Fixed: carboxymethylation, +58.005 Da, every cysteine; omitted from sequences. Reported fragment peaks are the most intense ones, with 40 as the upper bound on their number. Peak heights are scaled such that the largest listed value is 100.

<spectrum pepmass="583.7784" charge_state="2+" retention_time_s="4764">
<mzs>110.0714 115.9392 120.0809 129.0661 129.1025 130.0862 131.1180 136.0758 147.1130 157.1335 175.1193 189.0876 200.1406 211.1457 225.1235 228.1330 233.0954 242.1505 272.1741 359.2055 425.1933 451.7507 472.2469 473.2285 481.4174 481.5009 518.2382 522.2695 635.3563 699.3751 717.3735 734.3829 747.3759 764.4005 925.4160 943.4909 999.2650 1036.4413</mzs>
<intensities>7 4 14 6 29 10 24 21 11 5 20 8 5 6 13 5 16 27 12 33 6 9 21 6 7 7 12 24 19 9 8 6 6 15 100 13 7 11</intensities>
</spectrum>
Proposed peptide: LQCELYPSR
Match confidence: near certain
Lower-ranked matches: none close
Elemental formula: C50H79N13O17S
Matched intensity: 54%
Bonds covered: 6 of 8
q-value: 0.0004
Stretches of unproven order: L1-Q2, P7-S8
Peak annotations:
ion	m/z
y7	925.4160
y3	359.2055
b2	242.1505
y4	522.2695
imm Y	136.0758
y1	175.1193
y5	635.3563
y6	764.4005
b2-NH3	225.1235
y8-H2O 2+	518.2382
y8-NH3	1036.4413
y6-NH3	747.3759

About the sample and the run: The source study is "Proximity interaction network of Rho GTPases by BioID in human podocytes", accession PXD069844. Species of origin: Homo sapiens. Sample details: material: immortalized podocytes, streptavidin pulldown; treatment: BioID bait Rac1; genotype: wild type. Proteolysis was carried out with trypsin. Measurements were performed with Orbitrap Fusion as the instrument.